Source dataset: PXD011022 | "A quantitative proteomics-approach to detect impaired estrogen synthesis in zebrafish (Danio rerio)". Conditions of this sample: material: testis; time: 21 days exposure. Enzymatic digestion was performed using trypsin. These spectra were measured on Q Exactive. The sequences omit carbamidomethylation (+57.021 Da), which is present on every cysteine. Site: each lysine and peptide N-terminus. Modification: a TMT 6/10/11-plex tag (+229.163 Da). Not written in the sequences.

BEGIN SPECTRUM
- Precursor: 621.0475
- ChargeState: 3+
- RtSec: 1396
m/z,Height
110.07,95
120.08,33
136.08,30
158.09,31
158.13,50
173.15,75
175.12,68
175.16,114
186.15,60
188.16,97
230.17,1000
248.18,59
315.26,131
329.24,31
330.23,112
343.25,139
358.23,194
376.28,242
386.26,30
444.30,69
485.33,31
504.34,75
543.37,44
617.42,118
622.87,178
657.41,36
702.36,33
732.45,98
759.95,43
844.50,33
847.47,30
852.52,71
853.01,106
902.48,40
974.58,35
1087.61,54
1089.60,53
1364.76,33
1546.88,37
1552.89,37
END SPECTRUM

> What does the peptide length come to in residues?
The peptide has 10 residues.

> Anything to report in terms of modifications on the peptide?
No.

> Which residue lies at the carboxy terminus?
That is lysine (K).

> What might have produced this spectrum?
ITVNKDDIQK - 99%

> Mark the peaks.
tag ion = 230.17, a1 = 315.26, b1 = 343.25, y1 = 376.28, b2 = 444.30, y2 = 504.34, b3 = 543.37, y3 = 617.42, b7++ = 622.87, b4 = 657.41, internal NKDD = 702.36, y4 = 732.45, y9++ = 759.95, y5 = 847.47

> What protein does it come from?
Myosin-11a isoform X1 (myh11a, A0A8M9QFE6), residues 68 to 77.

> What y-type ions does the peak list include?
y1, y2, y3, y4, y5 and y9.

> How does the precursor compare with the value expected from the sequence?
Calculated m/z: 621.0502; error: -4.4 ppm.

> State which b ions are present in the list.
b1, b2, b3, b4 and b7.